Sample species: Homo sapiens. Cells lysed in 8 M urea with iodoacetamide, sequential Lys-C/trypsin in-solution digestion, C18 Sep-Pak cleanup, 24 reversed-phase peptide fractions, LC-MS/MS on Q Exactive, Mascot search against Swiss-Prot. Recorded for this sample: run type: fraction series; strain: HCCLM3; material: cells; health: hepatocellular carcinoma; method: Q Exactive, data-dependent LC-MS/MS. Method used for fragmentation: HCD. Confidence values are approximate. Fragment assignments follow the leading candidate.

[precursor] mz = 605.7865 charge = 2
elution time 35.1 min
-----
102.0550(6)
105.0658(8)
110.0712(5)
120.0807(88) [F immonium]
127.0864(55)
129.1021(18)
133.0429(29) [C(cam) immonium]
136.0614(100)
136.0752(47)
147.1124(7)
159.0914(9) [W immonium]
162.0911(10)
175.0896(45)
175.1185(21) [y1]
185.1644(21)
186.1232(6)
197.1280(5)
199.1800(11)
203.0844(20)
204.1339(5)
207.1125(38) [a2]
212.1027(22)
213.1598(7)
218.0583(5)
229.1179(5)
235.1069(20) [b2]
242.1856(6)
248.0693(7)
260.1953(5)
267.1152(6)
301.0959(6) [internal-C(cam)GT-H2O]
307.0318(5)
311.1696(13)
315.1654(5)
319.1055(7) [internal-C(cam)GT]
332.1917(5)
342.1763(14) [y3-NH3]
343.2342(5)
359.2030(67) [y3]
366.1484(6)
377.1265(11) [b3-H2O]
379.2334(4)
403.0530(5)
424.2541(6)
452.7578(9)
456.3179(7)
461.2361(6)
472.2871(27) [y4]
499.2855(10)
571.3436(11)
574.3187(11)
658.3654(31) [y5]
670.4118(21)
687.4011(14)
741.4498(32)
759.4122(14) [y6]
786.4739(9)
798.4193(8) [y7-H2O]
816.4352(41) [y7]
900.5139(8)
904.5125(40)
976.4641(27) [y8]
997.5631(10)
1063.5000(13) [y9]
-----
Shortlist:
* FSC(cam)GTWLPSR (prob. 0.99)
Molecular formula: C54H79N15O15S
Precursor error: -1.3 ppm
Backbone bonds with an ion: 8 of 9
From protein: L-aminoadipate-semialdehyde dehydrogenase-phosphopantetheinyl transferase (AASDHPPT, Q9NRN7)
Taxon: Homo sapiens
Precursor neutral mass: 1209.558 Da
Stretches of unproven order: P8-S9